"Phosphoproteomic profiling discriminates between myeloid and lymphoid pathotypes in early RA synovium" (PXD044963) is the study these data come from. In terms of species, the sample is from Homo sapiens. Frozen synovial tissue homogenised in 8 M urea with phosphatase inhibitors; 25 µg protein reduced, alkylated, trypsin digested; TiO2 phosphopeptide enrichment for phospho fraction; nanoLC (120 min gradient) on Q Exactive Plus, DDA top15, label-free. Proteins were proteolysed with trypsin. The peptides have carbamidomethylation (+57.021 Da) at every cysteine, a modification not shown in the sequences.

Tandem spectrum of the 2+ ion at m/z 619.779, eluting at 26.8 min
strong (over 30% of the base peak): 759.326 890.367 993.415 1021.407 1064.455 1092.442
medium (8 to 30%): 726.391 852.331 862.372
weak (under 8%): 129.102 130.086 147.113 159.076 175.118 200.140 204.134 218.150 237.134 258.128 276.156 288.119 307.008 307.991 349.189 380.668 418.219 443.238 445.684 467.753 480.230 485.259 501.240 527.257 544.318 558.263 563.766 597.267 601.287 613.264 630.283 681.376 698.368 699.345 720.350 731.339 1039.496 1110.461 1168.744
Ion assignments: 147.113: y1 | 218.150: y2 | 349.189: y3 | 480.230: y4 | 501.240: b4 | 630.283: b5 | 759.326: b6 | 890.367: b7 | 445.684: b7^2 | 1021.407: b8 | 1092.442: b9 | 129.102: y1-H2O | 130.086: y1-NH3 | 200.140: y2-H2O | 862.372: a7 | 993.415: a8 | 1064.455: a9
Assignment: SRQEEEMMAK (near certain, 99%)
Theoretical neutral mass: 1237.5431 Da
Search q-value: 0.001
Protein: Myosin-9 (MYH9, P35579)
Position in protein: 841-850
Species: Homo sapiens
Precursor neutral mass: 1237.543 Da
Termini: one end was not made by the enzyme
Order taken from the database: S1-E4